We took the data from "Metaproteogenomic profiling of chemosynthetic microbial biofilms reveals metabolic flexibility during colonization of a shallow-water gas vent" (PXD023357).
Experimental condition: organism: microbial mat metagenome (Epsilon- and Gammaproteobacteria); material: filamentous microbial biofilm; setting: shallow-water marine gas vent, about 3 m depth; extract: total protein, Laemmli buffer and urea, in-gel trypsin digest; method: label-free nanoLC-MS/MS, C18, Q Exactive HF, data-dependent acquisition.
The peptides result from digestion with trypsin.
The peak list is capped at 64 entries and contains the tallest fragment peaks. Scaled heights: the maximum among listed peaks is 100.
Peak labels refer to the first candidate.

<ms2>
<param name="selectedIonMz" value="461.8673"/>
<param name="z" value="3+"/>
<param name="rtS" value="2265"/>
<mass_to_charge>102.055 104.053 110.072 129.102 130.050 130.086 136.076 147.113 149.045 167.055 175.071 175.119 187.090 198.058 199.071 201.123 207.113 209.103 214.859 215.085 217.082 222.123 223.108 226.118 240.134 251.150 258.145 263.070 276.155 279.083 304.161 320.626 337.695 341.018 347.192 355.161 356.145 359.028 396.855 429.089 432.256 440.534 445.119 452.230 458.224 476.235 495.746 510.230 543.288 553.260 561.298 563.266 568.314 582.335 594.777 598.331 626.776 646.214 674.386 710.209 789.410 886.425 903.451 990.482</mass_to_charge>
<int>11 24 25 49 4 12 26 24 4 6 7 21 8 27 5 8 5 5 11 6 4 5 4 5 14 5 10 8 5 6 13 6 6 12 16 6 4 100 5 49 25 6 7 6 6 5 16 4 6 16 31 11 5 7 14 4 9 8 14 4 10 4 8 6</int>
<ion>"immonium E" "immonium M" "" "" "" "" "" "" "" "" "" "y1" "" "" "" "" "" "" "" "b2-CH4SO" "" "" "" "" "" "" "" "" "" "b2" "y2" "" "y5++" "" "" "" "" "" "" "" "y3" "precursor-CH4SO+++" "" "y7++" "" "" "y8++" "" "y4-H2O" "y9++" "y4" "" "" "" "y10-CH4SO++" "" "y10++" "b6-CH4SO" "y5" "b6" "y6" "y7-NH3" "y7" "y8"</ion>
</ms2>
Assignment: MM(ox)DSNDLEKER 0.80; alternatively M(ox)MDSNDLEKER 0.15
Neutral mass: 1382.580 Da